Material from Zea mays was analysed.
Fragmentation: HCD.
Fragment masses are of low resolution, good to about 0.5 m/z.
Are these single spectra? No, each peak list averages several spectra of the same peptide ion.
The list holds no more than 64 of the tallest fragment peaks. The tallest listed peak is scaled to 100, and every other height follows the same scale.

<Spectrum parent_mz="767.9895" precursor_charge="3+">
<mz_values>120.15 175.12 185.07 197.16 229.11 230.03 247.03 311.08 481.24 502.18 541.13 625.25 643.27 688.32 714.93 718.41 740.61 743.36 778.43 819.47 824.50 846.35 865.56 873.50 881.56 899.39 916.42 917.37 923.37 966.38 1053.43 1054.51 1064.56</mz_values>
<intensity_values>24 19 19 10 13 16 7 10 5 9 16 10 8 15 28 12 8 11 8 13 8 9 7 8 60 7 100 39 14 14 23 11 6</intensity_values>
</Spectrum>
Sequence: DDYM[Oxidation]FWDM[Oxidation]LHPTQATNER
Probability correct: 85%
Next best: another sequence or form, 15%
Modifications: oxidation on M4 and oxidation on M8; Calculated monoisotopic mass: 2300.9467 Da; Share of listed intensity explained: 71%; Backbone bonds with an ion: 8 of 17; Residues whose order the peaks leave open: D1-M4, D7-L9, Q13-E17
Ions assigned: 120.15: F immonium | 175.12: y1 | 502.18: y4-NH3 | 541.13: b4 | 625.25: b9^2 | 688.32: b5 | 714.93: y12^2 | 718.41: y6 | 819.47: y7 | 846.35: a6 | 881.56: y14^2 | 899.39: y8-NH3 | 916.42: y8 | 917.37: y8 13C | 1053.43: y9 | 1054.51: y9 13C | 1064.56: b17^2